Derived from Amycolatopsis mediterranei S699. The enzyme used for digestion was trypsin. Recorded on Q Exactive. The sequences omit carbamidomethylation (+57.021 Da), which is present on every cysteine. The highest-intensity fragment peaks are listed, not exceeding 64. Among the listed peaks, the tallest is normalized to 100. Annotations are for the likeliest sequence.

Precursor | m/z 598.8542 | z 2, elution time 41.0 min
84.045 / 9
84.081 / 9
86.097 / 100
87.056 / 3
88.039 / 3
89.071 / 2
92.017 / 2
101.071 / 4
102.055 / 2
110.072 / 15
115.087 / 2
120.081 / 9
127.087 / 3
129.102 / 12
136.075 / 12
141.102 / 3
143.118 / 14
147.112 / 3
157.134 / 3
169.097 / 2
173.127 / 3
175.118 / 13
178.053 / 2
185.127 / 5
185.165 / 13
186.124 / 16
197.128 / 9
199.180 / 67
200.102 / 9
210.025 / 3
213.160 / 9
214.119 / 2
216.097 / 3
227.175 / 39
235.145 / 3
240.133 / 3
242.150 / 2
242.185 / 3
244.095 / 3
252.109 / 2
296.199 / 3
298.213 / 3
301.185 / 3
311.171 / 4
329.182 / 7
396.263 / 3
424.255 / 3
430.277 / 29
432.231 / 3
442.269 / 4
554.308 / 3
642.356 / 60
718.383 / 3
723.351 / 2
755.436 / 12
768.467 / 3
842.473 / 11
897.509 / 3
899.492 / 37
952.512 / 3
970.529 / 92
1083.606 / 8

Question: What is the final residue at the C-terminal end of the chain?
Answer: R (arginine).

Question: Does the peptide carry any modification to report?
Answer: No, none to report.

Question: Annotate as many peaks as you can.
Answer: imm. L/I 86.10 | y10 970.53 | a2 199.18 | y6 642.36 | b2 227.18 | y9 899.49 | y4 430.28 | y1 175.12 | y7 755.44 | y8 842.47 | y11 1083.61 | internal-LAGS 329.18 | internal-LA 185.13 | b5 442.27 | internal-LA-CO 157.13 | internal-AGS 216.10 | b5-H2O 424.26 | b3 298.21 | y10-H2O 952.51 | imm. D 88.04 | internal-LAG 242.15

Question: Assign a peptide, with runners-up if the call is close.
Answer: ILAGSLPDGVVR
Confidence in the match: confident
Runners-up: n/a

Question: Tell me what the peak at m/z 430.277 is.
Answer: The peak at m/z 430.277 is y4: the last 4 residues (GVVR), charge 1+.

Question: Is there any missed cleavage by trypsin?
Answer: Zero missed sites.